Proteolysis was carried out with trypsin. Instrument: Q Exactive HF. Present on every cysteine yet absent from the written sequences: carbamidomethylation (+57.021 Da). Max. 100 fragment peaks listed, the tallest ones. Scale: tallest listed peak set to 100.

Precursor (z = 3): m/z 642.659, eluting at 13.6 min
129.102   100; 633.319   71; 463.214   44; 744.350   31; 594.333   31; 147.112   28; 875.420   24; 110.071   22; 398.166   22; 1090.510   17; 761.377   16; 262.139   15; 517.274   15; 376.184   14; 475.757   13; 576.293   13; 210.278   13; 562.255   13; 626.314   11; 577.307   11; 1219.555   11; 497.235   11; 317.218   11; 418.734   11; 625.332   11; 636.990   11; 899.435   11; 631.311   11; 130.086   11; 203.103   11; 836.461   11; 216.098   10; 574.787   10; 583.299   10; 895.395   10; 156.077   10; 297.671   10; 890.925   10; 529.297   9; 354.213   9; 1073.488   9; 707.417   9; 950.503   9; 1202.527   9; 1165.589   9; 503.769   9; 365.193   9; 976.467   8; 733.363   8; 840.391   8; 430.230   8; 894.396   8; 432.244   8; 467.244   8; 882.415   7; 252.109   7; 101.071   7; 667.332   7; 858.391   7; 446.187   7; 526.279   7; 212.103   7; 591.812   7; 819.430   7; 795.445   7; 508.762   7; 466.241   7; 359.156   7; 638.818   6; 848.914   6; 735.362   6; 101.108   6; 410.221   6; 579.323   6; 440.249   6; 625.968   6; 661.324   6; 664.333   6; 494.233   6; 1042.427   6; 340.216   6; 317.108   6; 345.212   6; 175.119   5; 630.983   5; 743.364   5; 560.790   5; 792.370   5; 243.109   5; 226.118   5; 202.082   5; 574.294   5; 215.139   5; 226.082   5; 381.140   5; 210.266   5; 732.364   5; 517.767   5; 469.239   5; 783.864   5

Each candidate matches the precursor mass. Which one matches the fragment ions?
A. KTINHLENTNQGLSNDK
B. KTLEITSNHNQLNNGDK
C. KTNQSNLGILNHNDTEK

Best fit: A
b and y ions that find a matching peak: 25 for A, 5 for B and 3 for C.

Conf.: confident, 99%
Labelled peaks: 101.071 imm Q | 101.108 a1+ | 110.071 imm H | 129.102 y1-H2O+ | 130.086 y1-NH3+ | 147.112 y1+ | 202.082 int(SN) | 215.139 int(TI) | 216.098 int(NT) | 243.109 int(NQ) | 252.109 int(NH) | 262.139 y2+ | 297.671 b5++ | 317.108 int(SND) | 354.213 b6++ | 359.156 y3-NH3+ | 365.193 int(INH) | 376.184 y3+ | 410.221 b7-NH3++ | 418.734 b7++ | 440.249 b4-NH3+ | 446.187 y4-NH3+ | 463.214 y4+ | 466.241 int(TINH) | 467.244 b8-NH3++ | 475.757 b8++ | 494.233 int(NHLE) | 517.274 b9-H2O++ | 517.767 b9-NH3++ | 526.279 b9++ | 574.294 b10-H2O++ | 574.787 b10-NH3++ | 576.293 y5+ | 577.307 b5-NH3+ | 583.299 b10++ | 594.333 b5+ | 633.319 y6+ | 638.818 b11-NH3++ | 667.332 b12-NH3++ | 707.417 b6+ | 743.364 y7-H2O+ | 744.350 y7-NH3+ | 761.377 y7+ | 783.864 y14-NH3++ | 792.370 y14++ | 819.430 b7-NH3+ | 836.461 b7+ | 848.914 y15++ | 858.391 y8-NH3+ | 875.420 y8+ | 890.925 y16-NH3++ | 899.435 y16++ | 950.503 b8+ | 976.467 y9+ | 1073.488 y10-NH3+ | 1090.510 y10+ | 1165.589 b10+ | 1202.527 y11-NH3+ | 1219.555 y11+